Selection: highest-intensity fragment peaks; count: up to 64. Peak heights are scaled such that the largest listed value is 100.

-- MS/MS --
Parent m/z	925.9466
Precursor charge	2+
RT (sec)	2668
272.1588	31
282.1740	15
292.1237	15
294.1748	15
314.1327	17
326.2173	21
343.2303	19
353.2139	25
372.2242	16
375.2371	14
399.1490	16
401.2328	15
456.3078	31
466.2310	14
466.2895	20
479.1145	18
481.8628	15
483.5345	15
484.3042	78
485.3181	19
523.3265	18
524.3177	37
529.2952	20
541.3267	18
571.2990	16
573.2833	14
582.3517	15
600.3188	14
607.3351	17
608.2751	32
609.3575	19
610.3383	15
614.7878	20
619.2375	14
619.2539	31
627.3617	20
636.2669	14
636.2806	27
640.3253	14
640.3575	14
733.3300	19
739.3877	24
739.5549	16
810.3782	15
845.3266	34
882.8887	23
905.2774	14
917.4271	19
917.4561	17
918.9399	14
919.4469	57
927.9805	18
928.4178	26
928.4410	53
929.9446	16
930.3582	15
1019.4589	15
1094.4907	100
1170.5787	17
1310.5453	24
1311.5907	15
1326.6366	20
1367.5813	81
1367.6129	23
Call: LASVLGSEPSLDSEMTSK 90%
Modified residues: none
Molecular formula: C77H131N19O31S
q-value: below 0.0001
Peak identities:
* 1094.49 = y10
* 484.30 = b5
* 272.16 = b3
* 353.21 = b4-H2O
* 1310.55 = y12
* 739.39 = b8-H2O
* 1367.61 = y13
* 466.29 = b5-H2O
* 541.33 = b6
* 523.33 = b6-H2O
* 314.13 = internal SEP
* 917.46 = parent-NH3++
* 610.34 = b7-H2O
* 466.23 = y4

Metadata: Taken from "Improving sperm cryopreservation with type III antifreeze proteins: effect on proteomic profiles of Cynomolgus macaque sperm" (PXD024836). Sample conditions: organism: Macaca fascicularis; material: sperm. The digesting enzyme was trypsin. Instrument used: timsTOF Pro.